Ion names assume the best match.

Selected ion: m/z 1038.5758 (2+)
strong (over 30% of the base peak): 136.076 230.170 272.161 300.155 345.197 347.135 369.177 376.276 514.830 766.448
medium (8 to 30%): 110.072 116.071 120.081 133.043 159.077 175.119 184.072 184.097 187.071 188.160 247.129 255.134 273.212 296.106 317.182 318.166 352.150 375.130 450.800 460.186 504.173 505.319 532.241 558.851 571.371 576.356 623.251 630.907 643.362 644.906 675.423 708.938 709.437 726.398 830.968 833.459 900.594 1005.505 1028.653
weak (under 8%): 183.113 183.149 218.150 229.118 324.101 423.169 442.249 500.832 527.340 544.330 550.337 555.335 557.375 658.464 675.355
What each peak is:
  376.28 y1
  505.32 y2
  576.36 y3
  675.42 y4
  345.20 b1
  442.25 b2
  555.34 b3
  726.40 b5
  527.34 a3
  120.08 immonium F
  230.17 intact tag
Possible peptides:
1. (tmt)-DPIGNLNTAFEVAEK(tmt), high
Intensity explained: 24% | Backbone bonds with an ion: 8 of 14 | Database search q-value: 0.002 | Source protein: Alpha-actinin-3 (Actn3, O88990) | Peptide ends: one end was not made by the enzyme | Order not shown by the fragments: G4-N5, L6-E11

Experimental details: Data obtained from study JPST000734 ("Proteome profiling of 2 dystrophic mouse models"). The analysed material came from Mus musculus. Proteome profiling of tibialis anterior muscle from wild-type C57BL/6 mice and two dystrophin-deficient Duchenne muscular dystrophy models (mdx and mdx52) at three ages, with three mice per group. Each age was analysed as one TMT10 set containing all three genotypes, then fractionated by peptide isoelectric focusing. Conditions of this sample: strain: C57BL/6 background; material: tibialis anterior muscle; health: mixed: healthy and Duchenne muscular dystrophy models; time: 80 weeks of age; multiplexed genotypes: wild type, mdx, mdx52 (3 mice each); fraction: IEF fraction 24. The digest was prepared with trypsin. How were the spectra acquired? On Q Exactive, using HCD.